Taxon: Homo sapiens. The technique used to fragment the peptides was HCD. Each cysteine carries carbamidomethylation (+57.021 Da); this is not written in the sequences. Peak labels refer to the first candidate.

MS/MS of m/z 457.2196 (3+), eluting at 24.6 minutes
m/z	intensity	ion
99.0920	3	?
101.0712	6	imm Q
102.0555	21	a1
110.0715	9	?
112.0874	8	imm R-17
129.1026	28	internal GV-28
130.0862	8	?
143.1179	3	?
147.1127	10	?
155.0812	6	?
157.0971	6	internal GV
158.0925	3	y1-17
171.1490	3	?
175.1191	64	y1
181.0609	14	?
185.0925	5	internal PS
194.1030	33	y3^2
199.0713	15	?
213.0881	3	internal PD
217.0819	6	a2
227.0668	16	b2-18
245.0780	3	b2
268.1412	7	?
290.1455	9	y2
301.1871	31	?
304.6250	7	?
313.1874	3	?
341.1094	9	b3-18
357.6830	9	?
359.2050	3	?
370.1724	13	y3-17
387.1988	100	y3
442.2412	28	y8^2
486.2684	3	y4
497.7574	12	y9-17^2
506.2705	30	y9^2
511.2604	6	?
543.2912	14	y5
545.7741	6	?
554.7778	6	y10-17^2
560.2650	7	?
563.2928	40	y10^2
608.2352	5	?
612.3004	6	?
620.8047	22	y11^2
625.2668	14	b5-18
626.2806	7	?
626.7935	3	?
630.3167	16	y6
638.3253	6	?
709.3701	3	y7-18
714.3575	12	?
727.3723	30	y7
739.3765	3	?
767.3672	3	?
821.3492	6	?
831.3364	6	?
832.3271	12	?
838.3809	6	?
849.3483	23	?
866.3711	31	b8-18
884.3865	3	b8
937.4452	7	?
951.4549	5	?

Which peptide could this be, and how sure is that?
1. EDNQRPSGVPDR 99%

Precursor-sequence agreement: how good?
The error is -0.9 ppm, given a calculated m/z of 457.2200.

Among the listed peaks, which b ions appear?
b2 and b8.

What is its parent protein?
Immunoglobulin lambda variable 6-57 (IGLV6-57, P01721), residues 70 to 81.

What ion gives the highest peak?
m/z 387.1988 = y3; the last 3 residues (PDR), charge 1+.